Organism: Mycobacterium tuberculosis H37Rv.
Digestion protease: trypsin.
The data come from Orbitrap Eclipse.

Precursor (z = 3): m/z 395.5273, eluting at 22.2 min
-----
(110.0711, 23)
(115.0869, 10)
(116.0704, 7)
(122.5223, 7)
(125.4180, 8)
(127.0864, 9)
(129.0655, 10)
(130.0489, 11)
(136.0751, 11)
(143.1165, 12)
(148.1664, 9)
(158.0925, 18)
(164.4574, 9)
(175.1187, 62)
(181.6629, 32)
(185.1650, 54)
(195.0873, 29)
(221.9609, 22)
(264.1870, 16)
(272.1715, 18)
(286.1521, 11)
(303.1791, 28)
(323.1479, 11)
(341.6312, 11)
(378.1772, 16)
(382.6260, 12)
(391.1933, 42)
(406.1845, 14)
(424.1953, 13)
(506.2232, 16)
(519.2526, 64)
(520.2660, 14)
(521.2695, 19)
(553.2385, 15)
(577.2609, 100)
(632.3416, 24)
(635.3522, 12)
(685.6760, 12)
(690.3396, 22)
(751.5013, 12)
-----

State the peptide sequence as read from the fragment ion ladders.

Precursor neutral mass is 1183.560 Da (m/z 395.5273, charge state 3+).

y fragments, read from the C-terminus, starting with one water and one proton (19.018):
y1 175.1187: +156.1009 = R
y2 303.1791: +128.0604 = Q
y4 519.2526: +216.0735 = a gap consistent with D + T, or E + S
y5 632.3416: +113.0890 = L/I
Subtracting the last y ion from MH+: 552.23 = residues left unassigned

We read the b series from the N-terminus, starting from a proton (1.007):
b2 195.0873: +194.0800 = a gap consistent with G + H
b3 323.1479: +128.0606 = Q
b4 424.1953: +101.0474 = T
b5 553.2385: +129.0432 = E

Combined: <194.0800>QTEL<216.0735>QR. These steps give only the mass of each gap. I and L are not distinguished.

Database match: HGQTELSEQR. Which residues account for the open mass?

The gap of 194.0800 is HG, calculated 194.080.
The gap of 216.0735 is SE, calculated 216.075.
Peptide mass: 1183.558 Da (calculated).

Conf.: 99%
Marked peaks: 519.2526 is y4 | 175.1187 is y1 | 195.0873 is b2 | 303.1791 is y2 | 632.3416 is y5 | 110.0711 is H immonium | 158.0925 is y1-17 | 553.2385 is b5 | 406.1845 is b4-18 | 424.1953 is b4 | 323.1479 is b3 | 286.1521 is y2-17